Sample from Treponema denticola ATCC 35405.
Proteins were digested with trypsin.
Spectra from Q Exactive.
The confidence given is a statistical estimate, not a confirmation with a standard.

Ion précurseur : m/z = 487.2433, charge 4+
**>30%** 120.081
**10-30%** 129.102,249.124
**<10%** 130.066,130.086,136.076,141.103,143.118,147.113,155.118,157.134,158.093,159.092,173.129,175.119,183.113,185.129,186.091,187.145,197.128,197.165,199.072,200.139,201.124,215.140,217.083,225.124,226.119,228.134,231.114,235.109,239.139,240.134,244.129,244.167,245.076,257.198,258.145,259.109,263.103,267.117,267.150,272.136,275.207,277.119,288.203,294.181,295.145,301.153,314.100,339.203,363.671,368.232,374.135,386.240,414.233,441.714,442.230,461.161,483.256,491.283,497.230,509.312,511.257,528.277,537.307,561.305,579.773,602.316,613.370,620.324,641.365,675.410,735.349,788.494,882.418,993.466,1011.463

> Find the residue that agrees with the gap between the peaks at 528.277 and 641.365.
The residue matching the gap of 113.088 is leucine or isoleucine (L/I), residue mass 113.084.

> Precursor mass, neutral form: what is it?
Using (m/z − 1.00728) × 4, the mass is 1944.944 Da.

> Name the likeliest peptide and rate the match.
NIKDGIFFEFDESEKK (very high)

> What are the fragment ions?
120.081 = immonium F; 129.102 = y1-H2O+; 130.086 = y1-NH3+; 147.113 = y1+; 199.072 = int. ES-H2O; 200.139 = a2+; 217.083 = int. ES; 228.134 = b2+; 235.109 = int. FD-CO; 240.134 = int. EK-H2O; 244.129 = int. KD; 245.076 = int. DE; 249.124 = int. FE-CO; 257.198 = y2-H2O+; 258.145 = int. EK; 259.109 = int. FE-H2O; 263.103 = int. FD; 267.150 = int. FF-CO; 275.207 = y2+; 277.119 = int. FE; 295.145 = int. FF; 301.153 = int. KDG; 339.203 = b3-NH3+; 386.240 = y3-H2O+; 414.233 = int. IKDG; 441.714 = y7++; 491.283 = y4+; 497.230 = y8-H2O++; 528.277 = b5+; 579.773 = y9++; 602.316 = y5-H2O+; 613.370 = a6+; 620.324 = y5+; 641.365 = b6+; 735.349 = y6+; 882.418 = y7+; 1011.463 = y8+

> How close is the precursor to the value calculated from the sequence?
The calculated m/z is 487.2440, so the error is -1.4 ppm.